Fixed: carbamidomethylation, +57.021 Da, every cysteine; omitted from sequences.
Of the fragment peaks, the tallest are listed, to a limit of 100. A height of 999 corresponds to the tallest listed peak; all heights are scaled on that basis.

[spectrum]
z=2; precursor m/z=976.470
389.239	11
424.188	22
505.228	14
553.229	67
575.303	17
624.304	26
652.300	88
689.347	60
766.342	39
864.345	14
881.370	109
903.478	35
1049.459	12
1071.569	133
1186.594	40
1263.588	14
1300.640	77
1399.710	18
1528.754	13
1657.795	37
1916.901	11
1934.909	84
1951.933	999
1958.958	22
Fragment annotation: 389.24 is y3, 575.30 is y5, 689.35 is y6, 903.48 is y7, 1071.57 is y9, 1186.59 is y10, 1300.64 is y11, 1399.71 is y12, 1528.75 is y13, 1657.80 is y14, 424.19 is b3, 553.23 is b4, 652.30 is b5, 766.34 is b6, 881.37 is b7, 1049.46 is b9, 1263.59 is b10, 864.35 is b7-NH3, 624.30 is a5, 1951.93 is prec, 505.23 is int(FEEV)
Putative peptide: FFEEVNDPAK[hydroxyisobutyryl]NDALEK
How sure: high
Modifications: hydroxyisobutyrylation on K10; Molecular formula: C87H130N20O31; Monoisotopic mass: 1950.9211 Da; Backbone bonds with an ion: 10 of 15; Source protein: Very long-chain specific acyl-CoA dehydrogenase, mitochondrial (Acadvl, P50544); Location: 113-128; Measured neutral mass: 1950.925 Da

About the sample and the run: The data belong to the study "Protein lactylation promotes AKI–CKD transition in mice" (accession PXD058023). The sample was taken from Mus musculus. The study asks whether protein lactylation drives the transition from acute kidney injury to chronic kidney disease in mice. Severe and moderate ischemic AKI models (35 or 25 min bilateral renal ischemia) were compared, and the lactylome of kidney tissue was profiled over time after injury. Peptides were generated by digestion with trypsin. Spectrometer: timsTOF Pro. Charge deconvolution was applied to those fragments whose charge was readable.